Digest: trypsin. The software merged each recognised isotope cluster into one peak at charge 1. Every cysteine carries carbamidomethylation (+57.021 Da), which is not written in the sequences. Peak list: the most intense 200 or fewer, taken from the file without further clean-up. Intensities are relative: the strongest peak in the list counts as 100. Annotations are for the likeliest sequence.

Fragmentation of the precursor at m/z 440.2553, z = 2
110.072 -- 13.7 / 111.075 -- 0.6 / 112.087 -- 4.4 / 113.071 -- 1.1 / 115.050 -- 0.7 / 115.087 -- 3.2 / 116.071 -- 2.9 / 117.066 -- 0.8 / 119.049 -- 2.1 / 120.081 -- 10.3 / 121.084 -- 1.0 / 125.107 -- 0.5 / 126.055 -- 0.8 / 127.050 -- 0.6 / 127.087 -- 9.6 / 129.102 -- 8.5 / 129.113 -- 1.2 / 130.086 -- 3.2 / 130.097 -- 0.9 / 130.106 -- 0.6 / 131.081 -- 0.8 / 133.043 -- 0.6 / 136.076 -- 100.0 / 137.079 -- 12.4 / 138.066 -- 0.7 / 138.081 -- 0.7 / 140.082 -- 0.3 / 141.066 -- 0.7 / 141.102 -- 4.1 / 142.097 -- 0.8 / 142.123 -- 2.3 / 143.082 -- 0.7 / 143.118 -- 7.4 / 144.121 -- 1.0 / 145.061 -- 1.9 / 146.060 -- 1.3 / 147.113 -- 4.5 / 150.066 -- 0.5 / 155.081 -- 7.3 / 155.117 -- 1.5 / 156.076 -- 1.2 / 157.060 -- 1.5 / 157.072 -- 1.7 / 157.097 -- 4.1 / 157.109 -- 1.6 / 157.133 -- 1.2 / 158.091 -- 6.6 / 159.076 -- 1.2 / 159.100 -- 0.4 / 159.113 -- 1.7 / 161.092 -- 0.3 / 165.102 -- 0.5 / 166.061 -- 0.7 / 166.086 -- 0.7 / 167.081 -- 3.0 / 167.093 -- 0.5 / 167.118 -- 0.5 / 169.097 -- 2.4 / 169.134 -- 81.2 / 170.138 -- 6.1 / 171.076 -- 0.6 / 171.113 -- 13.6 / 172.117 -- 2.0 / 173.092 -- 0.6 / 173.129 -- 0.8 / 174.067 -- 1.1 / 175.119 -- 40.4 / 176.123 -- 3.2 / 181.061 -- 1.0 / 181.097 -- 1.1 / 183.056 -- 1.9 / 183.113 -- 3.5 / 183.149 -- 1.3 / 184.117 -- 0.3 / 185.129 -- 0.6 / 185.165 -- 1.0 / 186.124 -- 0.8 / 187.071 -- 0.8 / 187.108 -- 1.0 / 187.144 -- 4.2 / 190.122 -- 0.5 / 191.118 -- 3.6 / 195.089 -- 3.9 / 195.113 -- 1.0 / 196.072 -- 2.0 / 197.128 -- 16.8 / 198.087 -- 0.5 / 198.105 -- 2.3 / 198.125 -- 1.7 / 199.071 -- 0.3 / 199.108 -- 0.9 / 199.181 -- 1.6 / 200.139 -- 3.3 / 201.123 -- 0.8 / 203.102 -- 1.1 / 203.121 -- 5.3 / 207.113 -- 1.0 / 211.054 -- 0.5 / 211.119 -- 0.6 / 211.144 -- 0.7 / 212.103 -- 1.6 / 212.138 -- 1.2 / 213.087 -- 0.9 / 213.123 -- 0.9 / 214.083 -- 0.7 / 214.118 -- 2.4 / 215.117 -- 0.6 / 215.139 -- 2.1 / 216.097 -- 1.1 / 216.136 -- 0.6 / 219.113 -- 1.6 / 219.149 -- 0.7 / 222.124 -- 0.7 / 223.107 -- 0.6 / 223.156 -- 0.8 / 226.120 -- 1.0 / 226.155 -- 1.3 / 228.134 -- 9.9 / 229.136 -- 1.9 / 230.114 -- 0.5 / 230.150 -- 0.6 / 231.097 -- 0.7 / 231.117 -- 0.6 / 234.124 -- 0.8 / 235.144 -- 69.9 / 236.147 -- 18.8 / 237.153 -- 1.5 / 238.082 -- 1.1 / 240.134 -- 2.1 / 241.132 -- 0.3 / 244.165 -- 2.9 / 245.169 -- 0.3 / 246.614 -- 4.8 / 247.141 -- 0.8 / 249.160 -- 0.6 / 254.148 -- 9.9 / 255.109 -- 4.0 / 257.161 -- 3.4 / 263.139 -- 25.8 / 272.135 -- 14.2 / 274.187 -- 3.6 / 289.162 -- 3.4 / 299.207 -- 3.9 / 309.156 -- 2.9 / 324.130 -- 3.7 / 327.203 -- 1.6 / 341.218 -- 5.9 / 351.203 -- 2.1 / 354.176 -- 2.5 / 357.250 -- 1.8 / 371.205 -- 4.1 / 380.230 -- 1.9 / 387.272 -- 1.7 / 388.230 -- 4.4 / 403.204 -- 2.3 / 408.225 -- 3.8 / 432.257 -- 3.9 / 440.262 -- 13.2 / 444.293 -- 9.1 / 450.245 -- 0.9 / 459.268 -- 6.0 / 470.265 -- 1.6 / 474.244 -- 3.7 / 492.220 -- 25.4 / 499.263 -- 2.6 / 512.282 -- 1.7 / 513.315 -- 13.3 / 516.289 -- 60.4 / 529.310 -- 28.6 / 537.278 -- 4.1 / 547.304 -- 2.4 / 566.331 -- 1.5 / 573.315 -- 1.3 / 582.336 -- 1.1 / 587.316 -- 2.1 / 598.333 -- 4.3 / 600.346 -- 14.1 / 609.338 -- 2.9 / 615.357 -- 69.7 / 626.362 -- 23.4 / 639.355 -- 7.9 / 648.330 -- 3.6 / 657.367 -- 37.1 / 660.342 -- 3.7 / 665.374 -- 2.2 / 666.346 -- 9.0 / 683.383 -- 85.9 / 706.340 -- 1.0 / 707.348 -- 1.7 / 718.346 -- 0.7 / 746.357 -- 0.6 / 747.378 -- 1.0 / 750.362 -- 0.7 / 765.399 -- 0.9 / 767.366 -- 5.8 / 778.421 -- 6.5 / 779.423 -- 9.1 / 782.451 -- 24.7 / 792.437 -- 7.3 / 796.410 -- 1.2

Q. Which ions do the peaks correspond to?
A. 112.09: imm(R-17), 129.11: imm(R), 157.11: y1-18, 158.09: y1-17, 169.13: a2, 170.14: a2 iso1, 175.12: y1, 176.12: y1 iso1, 197.13: b2, 226.16: a3, 254.15: b3, 309.16: int GPPG, 351.20: b4, 432.26: y4, 512.28: y5-17, 529.31: y5, 609.34: y6-17, 626.36: y6, 665.37: y7-18, 683.38: y7, 782.45: y8

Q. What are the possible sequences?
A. PVGPPGVTR
Posterior probability: 98%

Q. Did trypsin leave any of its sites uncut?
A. Missed sites: 0.